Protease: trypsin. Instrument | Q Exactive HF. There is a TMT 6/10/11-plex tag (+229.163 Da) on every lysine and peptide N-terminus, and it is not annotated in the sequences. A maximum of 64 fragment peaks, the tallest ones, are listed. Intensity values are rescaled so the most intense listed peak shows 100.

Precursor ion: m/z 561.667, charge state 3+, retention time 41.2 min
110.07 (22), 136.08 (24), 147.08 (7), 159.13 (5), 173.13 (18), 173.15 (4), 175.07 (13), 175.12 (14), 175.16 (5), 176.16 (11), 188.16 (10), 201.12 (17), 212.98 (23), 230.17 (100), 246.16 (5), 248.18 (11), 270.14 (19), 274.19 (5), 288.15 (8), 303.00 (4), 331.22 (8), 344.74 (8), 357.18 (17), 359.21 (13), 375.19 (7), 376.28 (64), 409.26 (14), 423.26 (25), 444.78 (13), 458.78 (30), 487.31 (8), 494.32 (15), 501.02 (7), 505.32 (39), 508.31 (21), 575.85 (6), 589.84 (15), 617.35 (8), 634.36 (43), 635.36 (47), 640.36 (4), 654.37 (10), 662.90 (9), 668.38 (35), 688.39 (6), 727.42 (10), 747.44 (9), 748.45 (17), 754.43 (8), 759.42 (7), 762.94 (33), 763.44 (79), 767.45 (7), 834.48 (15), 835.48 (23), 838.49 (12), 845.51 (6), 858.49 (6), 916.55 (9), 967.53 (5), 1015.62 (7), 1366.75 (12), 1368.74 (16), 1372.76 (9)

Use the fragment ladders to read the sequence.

Precursor record: m/z 561.667 | charge 3+ | neutral mass 1681.979 Da.

Reading the y ions from the C-terminus, with water plus a proton (19.018) as the start:
y1 376.28: +357.26 = K(+229.16)
y2 505.32: +129.04 = E
y3 668.38: +163.06 = Y
y4 767.45: +99.07 = V
y5 838.49: +71.04 = A
y6 967.53: +129.04 = E
Interval from the last y ion to the full peptide (MH+): 715.46 = maybe E + K(+229.16), after taking off the terminal +229.16; order not shown

b ladder as read from the N-terminus, with a proton (1.007) as the base:
b1 359.21: +358.20 = E with the terminal +229.16
b3 845.51: +486.30 = maybe E + K(+229.16); order not shown
b4 916.55: +71.04 = A
b5 1015.62: +99.07 = V
Between the last b ion and the whole peptide (MH+ - H2O): 649.36 = a stretch of undetermined residues

The complement of y 967.53 lies 357.25 from b 359.21: K(+229.16)

The sequence assigned to this spectrum is EKEAVYEK, and its computed mass is 1681.986 Da.

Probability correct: 99%
Fragment ions: 136.08 Y immonium | 230.17 cleaved tag | 331.22 a1 | 359.21 b1 | 376.28 y1 | 423.26 b3++ | 458.78 b4++ | 487.31 y2-H2O | 505.32 y2 | 508.31 b5++ | 589.84 b6++ | 654.37 b7++ | 662.90 y7++ | 668.38 y3 | 767.45 y4 | 838.49 y5 | 845.51 b3 | 916.55 b4 | 967.53 y6 | 1015.62 b5